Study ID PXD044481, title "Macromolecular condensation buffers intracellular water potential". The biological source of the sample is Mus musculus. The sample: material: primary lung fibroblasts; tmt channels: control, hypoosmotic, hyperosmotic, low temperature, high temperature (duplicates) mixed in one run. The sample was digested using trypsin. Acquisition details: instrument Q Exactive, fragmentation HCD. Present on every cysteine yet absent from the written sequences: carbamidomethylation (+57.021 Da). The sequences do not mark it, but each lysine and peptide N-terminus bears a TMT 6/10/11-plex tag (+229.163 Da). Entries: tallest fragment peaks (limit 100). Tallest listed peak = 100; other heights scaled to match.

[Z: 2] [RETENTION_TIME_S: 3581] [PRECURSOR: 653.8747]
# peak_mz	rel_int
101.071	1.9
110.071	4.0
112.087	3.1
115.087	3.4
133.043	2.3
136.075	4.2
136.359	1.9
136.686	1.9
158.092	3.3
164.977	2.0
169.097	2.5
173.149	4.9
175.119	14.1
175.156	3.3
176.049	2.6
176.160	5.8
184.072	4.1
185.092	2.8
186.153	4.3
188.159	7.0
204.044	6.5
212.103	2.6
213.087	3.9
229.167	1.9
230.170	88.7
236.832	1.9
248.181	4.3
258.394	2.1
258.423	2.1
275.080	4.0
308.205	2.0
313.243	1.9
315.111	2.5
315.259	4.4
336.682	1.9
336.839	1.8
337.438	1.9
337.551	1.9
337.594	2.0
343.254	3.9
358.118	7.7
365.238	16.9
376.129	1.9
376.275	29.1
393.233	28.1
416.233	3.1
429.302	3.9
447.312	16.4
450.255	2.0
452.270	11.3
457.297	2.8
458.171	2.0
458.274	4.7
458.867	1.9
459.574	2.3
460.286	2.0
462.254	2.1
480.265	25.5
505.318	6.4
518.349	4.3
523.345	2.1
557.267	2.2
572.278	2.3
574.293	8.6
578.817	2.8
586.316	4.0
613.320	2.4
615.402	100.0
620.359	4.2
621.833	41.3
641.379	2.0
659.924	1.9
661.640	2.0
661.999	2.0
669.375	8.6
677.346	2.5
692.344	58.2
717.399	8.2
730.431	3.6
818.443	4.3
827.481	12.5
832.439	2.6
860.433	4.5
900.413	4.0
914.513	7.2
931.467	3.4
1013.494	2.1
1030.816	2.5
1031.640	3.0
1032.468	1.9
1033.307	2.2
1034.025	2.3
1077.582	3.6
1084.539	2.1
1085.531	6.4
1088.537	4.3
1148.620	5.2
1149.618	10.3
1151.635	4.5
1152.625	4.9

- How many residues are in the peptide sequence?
  Residue count: 8.

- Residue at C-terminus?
  Lysine, written K.

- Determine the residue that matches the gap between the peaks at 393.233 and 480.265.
  The match is serine (S): gap 87.032, residue mass 87.032.

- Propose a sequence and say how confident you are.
  YSPDPAAK
Match probability: 99%

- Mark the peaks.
  136.075 (immonium Y), 169.097 (internal-PA), 185.092 (internal-SP), 213.087 (internal-PD), 230.170 (tag ion), 308.205 (y4²⁺), 365.238 (a1), 376.275 (y1), 393.233 (b1), 429.302 (y2-H2O), 447.312 (y2), 452.270 (a2), 462.254 (b2-H2O), 480.265 (b2), 518.349 (y3), 615.402 (y4), 692.344 (b4), 730.431 (y5), 827.481 (y6), 832.439 (a6), 860.433 (b6), 914.513 (y7), 931.467 (b7)

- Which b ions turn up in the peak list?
  b1, b2, b4, b6 and b7.

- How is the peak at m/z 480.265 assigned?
  That peak, m/z 480.265, is b2: the first 2 residues (YS), charge 1+.

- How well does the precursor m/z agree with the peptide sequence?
  Compared with the calculated m/z (653.8740), the error amounts to +1.1 ppm.